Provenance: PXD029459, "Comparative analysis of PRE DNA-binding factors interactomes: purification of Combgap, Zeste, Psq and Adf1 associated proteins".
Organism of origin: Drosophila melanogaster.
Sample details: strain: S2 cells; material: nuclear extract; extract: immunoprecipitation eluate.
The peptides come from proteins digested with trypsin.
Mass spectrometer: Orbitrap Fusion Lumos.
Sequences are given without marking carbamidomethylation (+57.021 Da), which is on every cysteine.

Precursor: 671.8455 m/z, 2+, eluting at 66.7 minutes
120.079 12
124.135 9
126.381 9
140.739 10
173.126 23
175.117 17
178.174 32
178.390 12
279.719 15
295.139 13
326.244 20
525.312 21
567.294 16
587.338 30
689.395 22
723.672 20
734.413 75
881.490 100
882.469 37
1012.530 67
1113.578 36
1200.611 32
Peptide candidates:
1) AASTMFFGELLR	99%
Mods: none
Calculated monoisotopic mass: 1341.6751 Da
Error: +1.0 ppm
Explained intensity: 42%
Bonds covered: 5 of 11
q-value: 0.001
Source protein: NADH dehydrogenase (ubiquinone) 23 kDa subunit (ND-23, Q9VF27)
Taxon: Drosophila melanogaster
Observed mass: 1341.676 Da
Annotation: 175.117 [y1], 881.490 [y7], 1012.530 [y8], 1113.578 [y9], 1200.611 [y10], 120.079 [F immonium]